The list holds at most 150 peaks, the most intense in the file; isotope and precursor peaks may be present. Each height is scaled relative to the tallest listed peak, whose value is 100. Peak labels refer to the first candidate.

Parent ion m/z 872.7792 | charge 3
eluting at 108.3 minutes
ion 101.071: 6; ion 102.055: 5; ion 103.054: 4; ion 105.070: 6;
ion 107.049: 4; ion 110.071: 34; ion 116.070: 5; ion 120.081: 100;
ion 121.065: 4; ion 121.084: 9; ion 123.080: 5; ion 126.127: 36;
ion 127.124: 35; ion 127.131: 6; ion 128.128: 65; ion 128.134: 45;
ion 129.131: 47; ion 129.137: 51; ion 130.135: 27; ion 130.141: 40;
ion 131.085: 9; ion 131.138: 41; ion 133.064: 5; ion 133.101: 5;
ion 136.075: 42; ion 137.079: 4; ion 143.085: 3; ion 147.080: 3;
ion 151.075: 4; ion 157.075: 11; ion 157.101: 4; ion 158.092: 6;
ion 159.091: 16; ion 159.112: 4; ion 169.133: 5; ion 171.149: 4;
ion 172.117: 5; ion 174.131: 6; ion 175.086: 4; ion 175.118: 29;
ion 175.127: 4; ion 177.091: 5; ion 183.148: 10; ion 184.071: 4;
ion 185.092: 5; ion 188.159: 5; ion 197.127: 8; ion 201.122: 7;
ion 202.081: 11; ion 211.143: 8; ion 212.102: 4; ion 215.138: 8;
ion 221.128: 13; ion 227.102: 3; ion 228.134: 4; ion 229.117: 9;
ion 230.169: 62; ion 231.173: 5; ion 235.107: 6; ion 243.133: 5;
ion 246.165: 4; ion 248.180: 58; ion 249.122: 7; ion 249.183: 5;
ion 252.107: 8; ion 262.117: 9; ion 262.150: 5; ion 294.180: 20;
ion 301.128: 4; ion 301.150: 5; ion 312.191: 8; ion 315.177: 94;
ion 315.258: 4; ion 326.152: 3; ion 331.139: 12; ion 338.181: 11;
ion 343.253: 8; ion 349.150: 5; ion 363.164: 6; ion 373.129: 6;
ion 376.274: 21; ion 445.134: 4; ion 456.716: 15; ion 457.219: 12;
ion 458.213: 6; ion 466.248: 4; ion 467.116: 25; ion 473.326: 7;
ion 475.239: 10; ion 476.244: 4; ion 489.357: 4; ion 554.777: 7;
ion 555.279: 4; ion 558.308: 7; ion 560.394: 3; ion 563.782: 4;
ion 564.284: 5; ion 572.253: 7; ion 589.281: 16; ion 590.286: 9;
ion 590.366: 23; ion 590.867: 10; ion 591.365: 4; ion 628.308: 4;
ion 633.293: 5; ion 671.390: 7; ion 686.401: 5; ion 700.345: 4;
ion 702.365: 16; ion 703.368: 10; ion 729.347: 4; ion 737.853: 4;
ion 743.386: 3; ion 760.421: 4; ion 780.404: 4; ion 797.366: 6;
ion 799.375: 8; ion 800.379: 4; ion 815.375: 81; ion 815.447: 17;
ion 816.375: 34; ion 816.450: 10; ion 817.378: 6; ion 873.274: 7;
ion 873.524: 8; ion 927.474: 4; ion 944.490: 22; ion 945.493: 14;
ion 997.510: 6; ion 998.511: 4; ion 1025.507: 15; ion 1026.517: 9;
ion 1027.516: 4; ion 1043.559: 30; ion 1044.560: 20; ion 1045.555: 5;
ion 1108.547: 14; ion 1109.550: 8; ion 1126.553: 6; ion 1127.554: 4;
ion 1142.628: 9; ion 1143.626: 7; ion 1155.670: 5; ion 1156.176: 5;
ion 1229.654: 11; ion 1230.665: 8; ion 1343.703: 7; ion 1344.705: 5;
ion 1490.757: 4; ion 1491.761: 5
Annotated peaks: no ion series assigned
Suggested sequence: no peptide assigned
Neutral mass: 2615.316 Da

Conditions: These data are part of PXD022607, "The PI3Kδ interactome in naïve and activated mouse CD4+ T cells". The biological material was derived from Mus musculus. Sample details: material: CD4+ T cell blasts; extract: streptavidin affinity purification; mixed: p110δ-AviTag vs control pull-down, unstimulated vs TCR-stimulated. The protein sample was treated with trypsin for digestion. Instrument used: Q Exactive Plus. Fragmentation used: HCD.